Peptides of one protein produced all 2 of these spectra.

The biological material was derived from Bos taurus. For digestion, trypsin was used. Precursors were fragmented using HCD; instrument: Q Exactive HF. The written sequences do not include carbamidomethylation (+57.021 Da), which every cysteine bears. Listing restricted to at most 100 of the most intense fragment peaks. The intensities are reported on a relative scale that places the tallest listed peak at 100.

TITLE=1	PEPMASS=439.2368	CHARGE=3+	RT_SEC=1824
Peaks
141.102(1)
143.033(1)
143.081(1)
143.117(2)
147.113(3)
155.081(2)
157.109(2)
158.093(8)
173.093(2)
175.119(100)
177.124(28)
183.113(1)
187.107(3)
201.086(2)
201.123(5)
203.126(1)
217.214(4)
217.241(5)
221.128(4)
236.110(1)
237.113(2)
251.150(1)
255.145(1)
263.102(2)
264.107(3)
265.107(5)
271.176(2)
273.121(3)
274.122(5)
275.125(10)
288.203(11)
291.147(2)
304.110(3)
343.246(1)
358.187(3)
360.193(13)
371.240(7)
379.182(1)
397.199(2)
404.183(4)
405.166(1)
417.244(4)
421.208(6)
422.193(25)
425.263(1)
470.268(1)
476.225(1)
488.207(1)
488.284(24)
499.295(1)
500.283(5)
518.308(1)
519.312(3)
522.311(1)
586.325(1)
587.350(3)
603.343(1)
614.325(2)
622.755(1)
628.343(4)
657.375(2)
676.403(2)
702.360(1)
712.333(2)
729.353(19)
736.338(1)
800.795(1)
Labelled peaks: 175.119 is y1 +R | 288.203 is y2 +L | 417.244 is y3 +E | 488.284 is y4 +A | 587.350 is y5 +V | 371.240 is b3 +RTL | 500.283 is b4 +E | 614.325 is b5 +N | 729.353 is b6 +D | 157.109 is y1-18 | 158.093 is y1-17 | 271.176 is y2-17 | 470.268 is y4-18 | 343.246 is a3 | 173.093 is internal AE-28 | 201.086 is internal AE
Best candidate: RTLENDVAELR
Match probability: 0.99
Alternative assignments: none

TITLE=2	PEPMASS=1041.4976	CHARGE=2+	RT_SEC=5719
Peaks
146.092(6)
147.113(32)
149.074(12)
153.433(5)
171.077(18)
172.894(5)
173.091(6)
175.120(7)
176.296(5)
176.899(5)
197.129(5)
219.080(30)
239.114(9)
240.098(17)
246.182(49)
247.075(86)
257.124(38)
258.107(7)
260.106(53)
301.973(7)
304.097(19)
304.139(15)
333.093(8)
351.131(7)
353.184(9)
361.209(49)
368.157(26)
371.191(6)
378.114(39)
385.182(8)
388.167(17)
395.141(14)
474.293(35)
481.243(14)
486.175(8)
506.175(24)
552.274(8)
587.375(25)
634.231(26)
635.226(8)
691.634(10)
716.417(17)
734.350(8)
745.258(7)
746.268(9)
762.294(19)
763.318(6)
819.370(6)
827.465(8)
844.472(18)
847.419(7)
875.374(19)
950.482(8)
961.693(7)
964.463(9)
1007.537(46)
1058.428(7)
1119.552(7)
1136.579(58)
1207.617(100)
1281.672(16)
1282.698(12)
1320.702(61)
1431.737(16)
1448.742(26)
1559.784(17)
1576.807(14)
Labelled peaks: 147.113 is y1 +K | 246.182 is y2 +V | 361.209 is y3 +D | 474.293 is y4 +L | 587.375 is y5 +L | 716.417 is y6 +E | 844.472 is y7 +Q | 1007.537 is y8 +Y | 1136.579 is y9 +E | 1207.617 is y10 +A | 1320.702 is y11 +L | 1448.742 is y12 +Q | 1576.807 is y13 +Q | 247.075 is b2 +DM | 378.114 is b3 +M | 506.175 is b4 +Q | 634.231 is b5 +Q | 762.294 is b6 +Q | 875.374 is b7 +L | 1119.552 is y9-17 | 1431.737 is y12-17 | 1559.784 is y13-17 | 745.258 is b6-17 | 1058.428 is b9-17 | 219.080 is a2 | 240.098 is internal QE-18 | 257.124 is internal QQ | 258.107 is internal QE | 260.106 is internal MQ | 353.184 is internal QEL-18 | 371.191 is internal QEL | 385.182 is internal QQQ | 388.167 is internal MQQ
Best candidate: DMMQQQLAEYQELLDVK
Match probability: 0.99
Alternative assignments: none

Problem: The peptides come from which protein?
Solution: Lamin-B2 (LMNB2, F1MJI7).

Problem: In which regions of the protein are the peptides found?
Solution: RTLENDVAELR (175-185), DMMQQQLAEYQELLDVK (369-385).

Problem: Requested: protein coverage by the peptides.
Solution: They account for 28 of the protein's 628 residues (4%).